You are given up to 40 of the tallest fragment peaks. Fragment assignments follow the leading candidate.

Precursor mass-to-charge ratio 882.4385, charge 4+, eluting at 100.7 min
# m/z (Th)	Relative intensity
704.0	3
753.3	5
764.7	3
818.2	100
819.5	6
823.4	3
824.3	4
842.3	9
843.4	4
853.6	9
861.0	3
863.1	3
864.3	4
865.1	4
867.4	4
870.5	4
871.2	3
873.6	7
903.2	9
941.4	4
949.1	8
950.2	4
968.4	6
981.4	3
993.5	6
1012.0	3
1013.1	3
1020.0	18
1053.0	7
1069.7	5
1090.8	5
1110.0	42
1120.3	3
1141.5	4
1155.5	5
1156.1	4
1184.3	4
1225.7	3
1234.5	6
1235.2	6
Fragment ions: none made
Top hit: no reliable match
Neutral mass: 3525.725 Da

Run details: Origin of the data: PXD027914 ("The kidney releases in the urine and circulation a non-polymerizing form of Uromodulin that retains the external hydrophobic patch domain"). Sample organism: Homo sapiens. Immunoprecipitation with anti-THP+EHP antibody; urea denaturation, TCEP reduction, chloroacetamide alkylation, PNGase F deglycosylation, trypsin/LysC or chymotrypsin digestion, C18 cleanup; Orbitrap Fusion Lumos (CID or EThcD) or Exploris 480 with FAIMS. Sample details: method: Orbitrap Fusion Lumos, trypsin digest, CID. Enzymatic digestion was performed using trypsin. Fragmentation mode: CID. Expect fragment mass errors of up to 0.5 m/z.